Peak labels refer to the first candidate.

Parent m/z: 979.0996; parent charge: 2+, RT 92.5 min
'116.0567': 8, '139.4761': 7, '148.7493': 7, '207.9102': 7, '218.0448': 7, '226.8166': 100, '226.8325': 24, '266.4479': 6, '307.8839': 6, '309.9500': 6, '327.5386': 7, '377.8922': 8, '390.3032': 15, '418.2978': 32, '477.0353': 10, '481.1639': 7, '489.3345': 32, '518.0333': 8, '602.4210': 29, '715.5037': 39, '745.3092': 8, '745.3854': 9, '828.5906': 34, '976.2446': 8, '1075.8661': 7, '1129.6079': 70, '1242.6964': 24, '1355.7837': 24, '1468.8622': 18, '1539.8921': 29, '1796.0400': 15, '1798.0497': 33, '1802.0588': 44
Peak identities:
| m/z | ion |
|---|---|
| 1129.6079 | y11 |
| 1242.6964 | y12 +L |
| 1355.7837 | y13 +L |
| 1468.8622 | y14 +L |
| 1539.8921 | y15 +A |
| 418.2978 | b1 +[TMTpro]-I |
| 489.3345 | b2 +A |
| 602.4210 | b3 +L |
| 715.5037 | b4 +L |
| 828.5906 | b5 +L |
| 390.3032 | a1 |
Possible peptides:
1. [TMTpro]-IALLLPLNGQAAVFGR (prob. 90%)
Modified residues: a TMTpro tag on the N-terminus | Formula: C85[13C]7H154N22[15N]2O22 | Calculated mass: 1956.1845 Da | Matched intensity: 50% | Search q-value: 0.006

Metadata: Digestion enzyme: trypsin. The instrument was Orbitrap Fusion Lumos.